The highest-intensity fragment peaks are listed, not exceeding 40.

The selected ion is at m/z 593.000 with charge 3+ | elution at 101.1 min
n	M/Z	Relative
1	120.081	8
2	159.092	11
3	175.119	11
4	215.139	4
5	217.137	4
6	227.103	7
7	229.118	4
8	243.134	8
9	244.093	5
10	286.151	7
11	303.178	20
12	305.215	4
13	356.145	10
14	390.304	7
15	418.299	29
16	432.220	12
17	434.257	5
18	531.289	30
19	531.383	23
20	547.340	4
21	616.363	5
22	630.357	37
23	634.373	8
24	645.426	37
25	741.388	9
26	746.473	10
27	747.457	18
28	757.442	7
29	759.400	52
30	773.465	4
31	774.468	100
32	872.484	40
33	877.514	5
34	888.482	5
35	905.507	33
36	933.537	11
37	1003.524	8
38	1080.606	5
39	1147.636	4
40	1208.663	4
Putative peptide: [TMTpro]-ILNEMLEVVEQR (0.99)
PTMs: a TMTpro tag on the N-terminus | Molecular formula: C71[13C]7H134N18[15N]2O24S | Monoisotopic mass: 1775.9776 Da | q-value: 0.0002 | Precursor neutral mass: 1775.978 Da | Order not shown by the fragments: none
Peak annotations: 175.119 [y1], 215.139 [internal LE-CO], 229.118 [internal EV], 243.134 [internal LE], 244.093 [internal NE], 286.151 [y2-NH3], 303.178 [y2], 305.215 [tag ion], 390.304 [a1], 418.299 [b1], 432.220 [y3], 531.289 [y4], 531.383 [b2], 630.357 [y5], 645.426 [b3], 741.388 [y6-H2O], 746.473 [a4], 757.442 [b4-NH3], 759.400 [y6], 774.468 [b4], 872.484 [y7], 877.514 [a5], 888.482 [b5-NH3], 905.507 [b5], 1003.524 [y8], 1147.636 [b7]

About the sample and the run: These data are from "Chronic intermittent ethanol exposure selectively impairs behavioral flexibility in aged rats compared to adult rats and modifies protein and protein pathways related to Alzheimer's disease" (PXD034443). Sampled organism(s): Rattus norvegicus. Sample conditions: material: hippocampus; time: aged (70 weeks old at start); tmt mix: ethanol gavage and water gavage rats; fraction: 4. The digesting enzyme was trypsin. Source instrument: Q Exactive HF.